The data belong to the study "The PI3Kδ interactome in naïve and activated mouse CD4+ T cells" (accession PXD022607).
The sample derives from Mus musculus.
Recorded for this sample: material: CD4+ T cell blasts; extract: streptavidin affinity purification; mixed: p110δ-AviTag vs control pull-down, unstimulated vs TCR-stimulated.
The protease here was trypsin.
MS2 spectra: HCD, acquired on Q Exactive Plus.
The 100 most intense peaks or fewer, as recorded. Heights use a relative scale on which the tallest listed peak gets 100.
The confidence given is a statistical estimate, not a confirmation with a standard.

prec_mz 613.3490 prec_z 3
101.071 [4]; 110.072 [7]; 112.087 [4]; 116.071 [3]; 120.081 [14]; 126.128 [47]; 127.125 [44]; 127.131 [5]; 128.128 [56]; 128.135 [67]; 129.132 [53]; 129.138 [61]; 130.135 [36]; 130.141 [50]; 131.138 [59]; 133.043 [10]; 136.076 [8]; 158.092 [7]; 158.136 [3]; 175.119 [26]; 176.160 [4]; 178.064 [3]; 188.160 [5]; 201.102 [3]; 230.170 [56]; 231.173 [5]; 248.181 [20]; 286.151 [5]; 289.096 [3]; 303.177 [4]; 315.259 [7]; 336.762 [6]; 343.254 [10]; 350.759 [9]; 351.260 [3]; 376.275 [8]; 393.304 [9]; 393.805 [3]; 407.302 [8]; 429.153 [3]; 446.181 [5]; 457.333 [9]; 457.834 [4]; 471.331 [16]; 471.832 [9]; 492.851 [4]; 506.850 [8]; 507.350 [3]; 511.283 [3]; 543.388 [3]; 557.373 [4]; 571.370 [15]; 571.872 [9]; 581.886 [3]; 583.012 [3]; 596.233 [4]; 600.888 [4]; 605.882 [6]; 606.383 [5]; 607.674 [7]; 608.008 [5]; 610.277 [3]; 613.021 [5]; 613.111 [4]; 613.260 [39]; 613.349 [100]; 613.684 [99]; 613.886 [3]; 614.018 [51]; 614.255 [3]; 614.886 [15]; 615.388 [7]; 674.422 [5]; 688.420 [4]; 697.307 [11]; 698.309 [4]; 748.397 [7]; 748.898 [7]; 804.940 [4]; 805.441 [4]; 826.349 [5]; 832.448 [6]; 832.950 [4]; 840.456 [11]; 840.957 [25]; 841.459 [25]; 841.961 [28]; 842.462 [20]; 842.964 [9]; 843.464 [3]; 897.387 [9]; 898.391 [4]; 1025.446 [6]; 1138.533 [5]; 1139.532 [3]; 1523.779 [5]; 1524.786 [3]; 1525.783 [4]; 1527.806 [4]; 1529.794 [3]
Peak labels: 101.071: Imm-Q | 112.087: Imm-R-NH3 | 120.081: Imm-F | 126.128: reporter | 127.125: reporter | 127.131: reporter | 128.128: reporter | 128.135: reporter | 129.132: reporter | 129.138: reporter | 130.135: reporter | 130.141: reporter | 131.138: reporter | 133.043: Imm-C(cam) | 158.092: y1-NH3 | 175.119: y1 | 230.170: tag ion | 231.173: tag ion isotope | 286.151: y2-NH3 | 303.177: y2 | 315.259: a1 | 343.254: b1 | 350.759: b2++ | 351.260: b2++ isotope | 407.302: b3++ | 446.181: y3-NH3 | 471.331: b4++ | 471.832: b4++ isotope | 506.850: b5++ | 507.350: b5++ isotope | 571.370: b6++ | 571.872: b6++ isotope | 605.882: b7-H2O++ | 606.383: b7-H2O++ isotope | 607.674: p-NH3+++ | 608.008: p-NH3+++ isotope | 610.277: y4 | 613.349: p+++ | 613.684: p+++ isotope | 614.018: p+++ 2nd isotope | 688.420: b8++ | 697.307: y5 | 698.309: y5 isotope | 748.397: y10++ | 748.898: y10++ isotope | 826.349: y6 | 897.387: y7 | 898.391: y7 isotope | 1025.446: y8 | 1138.533: y9 | 1139.532: y9 isotope
Ranked matches:
  (+229.16)-LK(+229.16)LQAESFC(+57.02)QR	almost certain, 99%
Elemental formula: C75[13C]8H138N20[15N]2O22S | Precursor mass error: -1.9 ppm | Share of listed intensity explained: 74% | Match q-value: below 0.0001 | Measured neutral mass: 1837.025 Da | Order taken from the database: none